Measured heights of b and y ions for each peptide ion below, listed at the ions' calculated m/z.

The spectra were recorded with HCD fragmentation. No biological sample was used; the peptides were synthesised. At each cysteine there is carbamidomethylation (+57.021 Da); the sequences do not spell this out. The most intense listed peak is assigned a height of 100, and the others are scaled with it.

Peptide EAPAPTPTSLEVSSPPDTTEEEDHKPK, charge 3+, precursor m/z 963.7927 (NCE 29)
[147.1128, 7.18] <y1>
[201.0870, 14.15] <b2>
[244.1656, 36.77] <y2>
[298.1397, 14.45] <b3>
[369.1768, 12.50] <b4>
[372.2605, 9.22] <y3>
[509.3195, 26.32] <y4>
[713.3282, 8.69] <y12²⁺>
[761.8546, 100.00] <y13²⁺>
[765.3777, 10.86] <b8>
[805.3707, 23.10] <y14²⁺>
[848.8867, 21.67] <y15²⁺>
[882.4316, 6.77] <y7>
[898.4209, 16.39] <y16²⁺>
[962.9421, 13.98] <y17²⁺>
[1011.4742, 8.67] <y8>
[1019.4842, 10.06] <y18²⁺>
[1113.5240, 8.80] <y20²⁺>
[1162.0504, 49.46] <y21²⁺>
[1213.5696, 18.59] <y10>
[1261.1007, 44.24] <y23²⁺>
[1296.6193, 7.06] <y24²⁺>
[1323.6063, 6.80] <b25²⁺>
[1328.5964, 7.81] <y11>
[1345.1456, 9.39] <y25²⁺>
[1425.6492, 21.22] <y12>
[1522.7020, 50.59] <y13>
[1609.7340, 7.97] <y14>
[1696.7660, 11.58] <y15>

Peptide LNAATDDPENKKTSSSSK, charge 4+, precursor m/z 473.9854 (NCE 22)
[228.1343, 26.81] <b2>
[299.1714, 10.39] <b3>
[398.2104, 43.36] <y11³⁺>
[436.5528, 16.64] <y12³⁺>
[474.8951, 45.61] <y13³⁺>
[508.5776, 51.61] <y14³⁺>
[532.2567, 36.89] <y15³⁺>
[555.9357, 100.00] <y16³⁺>
[593.9500, 49.27] <y17³⁺>
[596.8120, 13.57] <y11²⁺>
[762.3629, 23.63] <y14²⁺>
[797.8814, 11.66] <y15²⁺>

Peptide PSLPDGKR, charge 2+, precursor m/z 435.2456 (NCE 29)
[175.1190, 9.09] <y1>
[185.0921, 32.06] <b2>
[286.6612, 9.91] <y5²⁺>
[298.1761, 8.10] <b3>
[303.2139, 0.39] <y2>
[343.2032, 8.26] <y6²⁺>
[360.2354, 23.88] <y3>
[386.7192, 2.06] <y7²⁺>
[475.2623, 4.12] <y4>
[510.2558, 1.15] <b5>
[572.3151, 100.00] <y5>
[685.3992, 21.78] <y6>
[772.4312, 38.33] <y7>

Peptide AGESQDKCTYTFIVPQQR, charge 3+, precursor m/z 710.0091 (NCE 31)
[129.0659, 2.40] <b2>
[175.1190, 6.46] <y1>
[258.1085, 5.42] <b3>
[264.6481, 15.21] <y4²⁺>
[345.1405, 1.97] <b4>
[431.2361, 1.81] <y3>
[528.2889, 100.00] <y4>
[570.7349, 1.60] <b10²⁺>
[588.2260, 3.34] <b6>
[621.2588, 6.62] <b11²⁺>
[627.3573, 54.44] <y5>
[740.4413, 39.09] <y6>
[887.5098, 22.06] <y7>
[977.3993, 9.32] <b9>
[988.5574, 20.68] <y8>
[1140.4626, 2.60] <b10>
[1241.5103, 2.57] <b11>

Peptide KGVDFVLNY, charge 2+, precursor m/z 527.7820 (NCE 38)
[182.0812, 61.52] <y1>
[285.1921, 18.04] <b3>
[296.1241, 22.71] <y2>
[323.6816, 1.64] <b6²⁺>
[400.2191, 27.86] <b4>
[547.2875, 61.23] <b5>
[646.3559, 100.00] <b6>
[759.4399, 27.56] <b7>
[873.4828, 8.03] <b8>

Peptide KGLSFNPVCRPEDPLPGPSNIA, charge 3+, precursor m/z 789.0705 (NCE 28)
[203.1390, 3.23] <y2>
[501.2667, 3.24] <y5>
[580.3057, 2.73] <b10²⁺>
[628.8320, 1.23] <b11²⁺>
[655.3409, 26.86] <y7>
[744.4039, 3.85] <b7>
[750.8668, 19.19] <b13²⁺>
[799.3932, 3.88] <b14²⁺>
[855.9352, 100.00] <b15²⁺>
[904.4616, 1.68] <b16²⁺>
[932.9724, 17.77] <b17²⁺>
[1025.0148, 3.69] <b19²⁺>
[1082.0363, 21.66] <b20²⁺>

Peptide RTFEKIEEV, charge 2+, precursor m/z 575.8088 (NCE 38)
[118.0863, 18.63] <y1>
[247.1288, 3.61] <y2>
[373.7002, 5.36] <y6²⁺>
[388.2267, 15.56] <b6²⁺>
[405.2245, 13.90] <b3>
[452.7480, 9.48] <b7²⁺>
[489.2555, 4.13] <y4>
[534.2671, 100.00] <b4>
[662.3621, 88.87] <b5>
[746.3931, 3.50] <y6>
[775.4461, 18.38] <b6>
[904.4887, 16.43] <b7>
[1033.5312, 4.53] <b8>

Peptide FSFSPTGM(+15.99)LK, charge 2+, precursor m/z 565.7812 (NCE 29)
[147.1128, 13.40] <y1>
[235.1077, 59.13] <b2>
[260.1969, 5.63] <y2>
[331.6807, 34.28] <y6²⁺>
[375.1967, 6.16] <y7²⁺>
[382.1761, 5.48] <b3>
[407.2323, 3.42] <y3>
[448.7310, 1.31] <y8²⁺>
[464.2537, 7.36] <y4>
[469.2082, 10.13] <b4>
[565.3014, 56.15] <y5>
[662.3542, 100.00] <y6>
[749.3862, 58.69] <y7>
[896.4546, 41.19] <y8>
[983.4866, 25.93] <y9>
[984.4495, 19.78] <b9>

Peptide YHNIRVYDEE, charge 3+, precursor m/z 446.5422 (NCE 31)
[148.0604, 71.63] <y1>
[301.1295, 100.00] <b2>
[342.6824, 34.62] <b5²⁺>
[392.2166, 24.52] <b6²⁺>
[415.1725, 13.99] <b3>
[473.7483, 15.45] <b7²⁺>
[528.2565, 2.19] <b4>
[531.2618, 66.11] <b8²⁺>
[595.7831, 12.23] <b9²⁺>
[684.3576, 6.56] <b5>
[783.4260, 7.46] <b6>
[946.4894, 1.14] <b7>
[1061.5164, 11.45] <b8>

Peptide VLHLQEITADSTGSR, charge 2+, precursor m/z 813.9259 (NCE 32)
[175.1190, 28.30] <y1>
[350.2187, 100.00] <b3>
[463.3027, 11.87] <b4>
[507.2521, 34.45] <y5>
[591.3613, 12.45] <b5>
[622.2791, 10.76] <y6>
[693.3162, 17.42] <y7>
[707.8497, 57.86] <y13²⁺>
[720.4039, 8.61] <b6>
[794.3639, 27.25] <y8>
[907.4479, 31.01] <y9>
[1036.4906, 43.04] <y10>
[1164.5491, 96.44] <y11>
[1277.6332, 79.49] <y12>
[1414.6921, 10.88] <y13>

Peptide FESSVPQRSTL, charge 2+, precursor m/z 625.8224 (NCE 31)
[132.1019, 0.59] <y1>
[233.1496, 0.59] <y2>
[277.1183, 23.97] <b2>
[351.2007, 5.12] <y6²⁺>
[364.1503, 5.06] <b3>
[451.1823, 1.82] <b4>
[476.2827, 1.88] <y4>
[550.2507, 0.65] <b5>
[552.2882, 0.55] <y10²⁺>
[604.3413, 1.97] <y5>
[701.3940, 100.00] <y6>
[800.4625, 7.51] <y7>
[887.4945, 9.78] <y8>
[974.5266, 37.70] <y9>
[1103.5691, 2.83] <y10>